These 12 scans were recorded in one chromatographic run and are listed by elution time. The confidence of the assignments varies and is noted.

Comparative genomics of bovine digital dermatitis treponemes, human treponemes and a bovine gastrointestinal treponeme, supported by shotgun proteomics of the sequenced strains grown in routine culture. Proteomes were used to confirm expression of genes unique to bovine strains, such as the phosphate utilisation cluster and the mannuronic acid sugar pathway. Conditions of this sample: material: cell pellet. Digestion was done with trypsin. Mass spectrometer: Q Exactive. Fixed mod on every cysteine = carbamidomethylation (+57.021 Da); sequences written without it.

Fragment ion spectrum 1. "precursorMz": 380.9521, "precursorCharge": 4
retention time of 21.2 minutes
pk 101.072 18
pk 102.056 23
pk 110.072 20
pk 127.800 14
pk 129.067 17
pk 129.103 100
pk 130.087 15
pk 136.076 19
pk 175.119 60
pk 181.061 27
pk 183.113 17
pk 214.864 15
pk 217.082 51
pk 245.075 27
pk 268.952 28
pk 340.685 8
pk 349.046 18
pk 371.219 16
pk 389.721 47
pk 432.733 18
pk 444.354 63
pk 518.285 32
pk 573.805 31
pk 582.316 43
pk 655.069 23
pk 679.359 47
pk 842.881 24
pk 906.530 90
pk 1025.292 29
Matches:
1. LDEQEKVYANRR [99%]
Monoisotopic mass: 1519.7743 Da
Precursor error: +3.3 ppm
Bond coverage: 6 of 11
Peaks accounted for:
906.530,y7
175.119,y1
679.359,y5
389.721,y6(2+)
582.316,y9(2+)
518.285,y8(2+)
573.805,y9-NH3(2+)
102.056,imm(E)
136.076,imm(Y)
101.072,imm(Q)

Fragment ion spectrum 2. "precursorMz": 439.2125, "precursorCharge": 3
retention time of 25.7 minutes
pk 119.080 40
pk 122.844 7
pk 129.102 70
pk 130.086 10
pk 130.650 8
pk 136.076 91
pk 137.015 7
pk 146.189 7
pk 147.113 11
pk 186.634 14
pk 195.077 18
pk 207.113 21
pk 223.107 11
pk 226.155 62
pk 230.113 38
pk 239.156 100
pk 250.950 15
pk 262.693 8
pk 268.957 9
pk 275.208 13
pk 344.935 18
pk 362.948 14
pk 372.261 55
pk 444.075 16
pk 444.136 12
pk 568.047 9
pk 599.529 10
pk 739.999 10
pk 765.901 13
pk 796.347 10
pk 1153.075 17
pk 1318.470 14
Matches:
1. TQYSFSDDPKK [90%]
Monoisotopic mass: 1314.6092 Da
Precursor error: +4.9 ppm
Bond coverage: 4 of 10
Peaks accounted for:
136.076,imm(Y)
129.102,y1-H2O
372.261,y3
230.113,b2
186.634,y3(2+)
275.208,y2
147.113,y1
130.086,y1-NH3

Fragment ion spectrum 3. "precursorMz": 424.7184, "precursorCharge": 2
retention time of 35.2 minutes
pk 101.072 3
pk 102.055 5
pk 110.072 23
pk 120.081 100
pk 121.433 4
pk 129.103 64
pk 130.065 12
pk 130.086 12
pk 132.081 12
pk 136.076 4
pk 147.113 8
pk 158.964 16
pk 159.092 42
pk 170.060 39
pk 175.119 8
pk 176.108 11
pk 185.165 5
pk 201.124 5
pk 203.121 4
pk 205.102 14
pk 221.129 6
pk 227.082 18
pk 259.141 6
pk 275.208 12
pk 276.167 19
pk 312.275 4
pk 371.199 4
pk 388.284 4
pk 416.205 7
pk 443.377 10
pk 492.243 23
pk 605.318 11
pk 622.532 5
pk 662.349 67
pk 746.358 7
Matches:
1. WGISETR [99%]
Monoisotopic mass: 847.4188 Da
Precursor error: +4.0 ppm
Bond coverage: 4 of 6
Peaks accounted for:
662.349,y6
159.092,imm(W)
492.243,y4
276.167,y2
175.119,y1
416.205,parent-NH3(2+)
259.141,y2-NH3
102.055,imm(E)

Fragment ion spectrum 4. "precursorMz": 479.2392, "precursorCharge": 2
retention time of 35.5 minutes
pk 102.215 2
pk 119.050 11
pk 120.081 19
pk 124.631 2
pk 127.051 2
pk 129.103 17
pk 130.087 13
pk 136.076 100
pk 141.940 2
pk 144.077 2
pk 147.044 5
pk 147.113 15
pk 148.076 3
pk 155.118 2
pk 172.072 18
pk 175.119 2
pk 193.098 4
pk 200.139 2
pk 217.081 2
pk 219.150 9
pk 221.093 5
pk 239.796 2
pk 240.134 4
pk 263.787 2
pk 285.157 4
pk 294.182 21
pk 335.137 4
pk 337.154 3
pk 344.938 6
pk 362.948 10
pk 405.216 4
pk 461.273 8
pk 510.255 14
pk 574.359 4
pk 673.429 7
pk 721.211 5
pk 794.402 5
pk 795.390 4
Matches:
1. YGNISEFK [99%]
Monoisotopic mass: 956.4603 Da
Precursor error: +3.7 ppm
Bond coverage: 6 of 7
Peaks accounted for:
136.076,imm(Y)
294.182,y2
120.081,imm(F)
129.103,y1-H2O
147.113,y1
510.255,y4
130.087,y1-NH3
794.402,y7
221.093,b2
193.098,a2
405.216,y3-H2O
335.137,b3
217.081,internal SE
Looks chimeric with: NGIVLTGGVK [z=2] - b2 172.072, b3 285.157, y5 461.273, y6 574.359, y7 673.429

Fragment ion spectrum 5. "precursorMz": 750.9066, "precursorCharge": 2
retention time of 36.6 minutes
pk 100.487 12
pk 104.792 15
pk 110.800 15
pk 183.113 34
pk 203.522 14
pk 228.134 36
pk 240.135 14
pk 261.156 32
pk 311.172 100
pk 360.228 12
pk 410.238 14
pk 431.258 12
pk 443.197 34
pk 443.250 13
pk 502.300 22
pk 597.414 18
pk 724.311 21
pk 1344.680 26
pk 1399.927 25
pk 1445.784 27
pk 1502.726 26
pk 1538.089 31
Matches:
1. GAVTVVGGGDSVAAVNK [90%]
Monoisotopic mass: 1499.7944 Da
Precursor error: +2.8 ppm
Bond coverage: 5 of 16
Peaks accounted for:
311.172,b4-H2O
228.134,b3
261.156,y2
502.300,y5
410.238,b5-H2O
431.258,y4
360.228,y3

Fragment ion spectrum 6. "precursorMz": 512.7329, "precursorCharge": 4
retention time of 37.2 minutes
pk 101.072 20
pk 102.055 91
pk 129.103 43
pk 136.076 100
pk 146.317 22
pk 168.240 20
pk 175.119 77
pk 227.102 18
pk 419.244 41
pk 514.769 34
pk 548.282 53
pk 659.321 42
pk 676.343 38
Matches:
1. YSKDHPEAEDEAQEMLR [90%]
Monoisotopic mass: 2046.8953 Da
Precursor error: +3.5 ppm
Bond coverage: 4 of 16
Peaks accounted for:
136.076,imm(Y)
102.055,imm(E)
175.119,y1
548.282,y4
659.321,y5-NH3
419.244,y3
676.343,y5
101.072,imm(Q)
227.102,internal PE

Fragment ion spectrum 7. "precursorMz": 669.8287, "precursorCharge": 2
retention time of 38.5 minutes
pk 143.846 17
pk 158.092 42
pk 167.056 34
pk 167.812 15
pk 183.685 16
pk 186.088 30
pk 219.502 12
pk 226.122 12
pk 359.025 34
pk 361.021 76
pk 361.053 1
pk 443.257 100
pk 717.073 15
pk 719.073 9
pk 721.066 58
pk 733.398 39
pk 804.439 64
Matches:
1. NAADYAGPQYIR [90%]
Monoisotopic mass: 1337.6364 Da
Precursor error: +4.8 ppm
Bond coverage: 3 of 11
Peaks accounted for:
804.439,y7
158.092,a2
733.398,y6
186.088,b2

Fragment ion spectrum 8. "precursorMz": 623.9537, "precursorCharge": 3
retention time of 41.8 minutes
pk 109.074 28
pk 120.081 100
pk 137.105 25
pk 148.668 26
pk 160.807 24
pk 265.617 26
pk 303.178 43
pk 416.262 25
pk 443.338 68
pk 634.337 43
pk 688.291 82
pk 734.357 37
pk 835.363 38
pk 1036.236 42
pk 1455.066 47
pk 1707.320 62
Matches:
1. TDRAEDFANTDSMIAGR [90%]
Monoisotopic mass: 1868.8323 Da
Precursor error: +3.7 ppm
Bond coverage: 5 of 16
Peaks accounted for:
120.081,imm(F)
688.291,b6
634.337,y6
303.178,y3
835.363,b7
416.262,y4

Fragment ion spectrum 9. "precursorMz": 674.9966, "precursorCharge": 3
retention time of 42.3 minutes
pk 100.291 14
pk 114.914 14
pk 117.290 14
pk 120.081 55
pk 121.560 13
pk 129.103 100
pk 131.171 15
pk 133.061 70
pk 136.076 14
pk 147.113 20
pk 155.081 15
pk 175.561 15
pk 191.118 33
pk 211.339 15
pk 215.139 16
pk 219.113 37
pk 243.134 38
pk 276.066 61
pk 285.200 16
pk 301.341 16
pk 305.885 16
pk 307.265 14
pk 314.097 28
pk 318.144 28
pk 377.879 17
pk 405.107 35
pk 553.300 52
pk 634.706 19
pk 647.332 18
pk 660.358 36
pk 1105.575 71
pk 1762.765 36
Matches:
1. DCEIIEGTPGYKPSSEIK [90%]
Monoisotopic mass: 2021.9616 Da
Precursor error: +3.2 ppm
Bond coverage: 5 of 17
Peaks accounted for:
129.103,y1-H2O
1105.575,y10
276.066,b2
553.300,y10(2+)
660.358,y6
405.107,b3
318.144,internal PGY
147.113,y1
136.076,imm(Y)

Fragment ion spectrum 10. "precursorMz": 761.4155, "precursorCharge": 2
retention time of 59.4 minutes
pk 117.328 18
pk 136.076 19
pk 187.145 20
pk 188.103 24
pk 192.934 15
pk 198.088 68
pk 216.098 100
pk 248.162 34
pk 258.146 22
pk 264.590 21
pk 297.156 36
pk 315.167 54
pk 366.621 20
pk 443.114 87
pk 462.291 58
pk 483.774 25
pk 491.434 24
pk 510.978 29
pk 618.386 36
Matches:
1. NTVIAEFEGVTITK [90%]
Monoisotopic mass: 1520.8086 Da
Precursor error: +5.1 ppm
Bond coverage: 5 of 13
Peaks accounted for:
216.098,b2
198.088,b2-H2O
462.291,y4
315.167,b3
618.386,y6
297.156,b3-H2O
248.162,y2
188.103,a2
258.146,internal GVT

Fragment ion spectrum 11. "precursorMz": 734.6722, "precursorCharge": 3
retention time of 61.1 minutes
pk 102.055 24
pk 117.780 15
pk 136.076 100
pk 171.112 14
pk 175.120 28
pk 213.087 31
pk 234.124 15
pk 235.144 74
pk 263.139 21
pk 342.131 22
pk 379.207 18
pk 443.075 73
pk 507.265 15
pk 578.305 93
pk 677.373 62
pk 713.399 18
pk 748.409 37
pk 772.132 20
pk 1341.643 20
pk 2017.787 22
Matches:
1. YVNFMNNPDEETAVAQFGR [90%]
Monoisotopic mass: 2200.9848 Da
Precursor error: +4.5 ppm
Bond coverage: 7 of 18
Peaks accounted for:
136.076,imm(Y)
578.305,y5
235.144,a2
677.373,y6
748.409,y7
213.087,internal PD
175.120,y1
102.055,imm(E)
342.131,internal PDE
263.139,b2
379.207,y3
507.265,y4
171.112,internal AV

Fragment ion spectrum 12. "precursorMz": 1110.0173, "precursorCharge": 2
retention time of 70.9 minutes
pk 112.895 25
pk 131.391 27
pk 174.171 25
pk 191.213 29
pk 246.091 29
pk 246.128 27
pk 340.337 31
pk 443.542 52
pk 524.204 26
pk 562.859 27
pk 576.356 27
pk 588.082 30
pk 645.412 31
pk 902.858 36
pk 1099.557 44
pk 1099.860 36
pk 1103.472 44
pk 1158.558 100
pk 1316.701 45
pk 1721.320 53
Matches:
1. MGGACIGSDLVPLSTGYDFMK [60%]
Peaks accounted for:
1158.558,y10
246.091,b3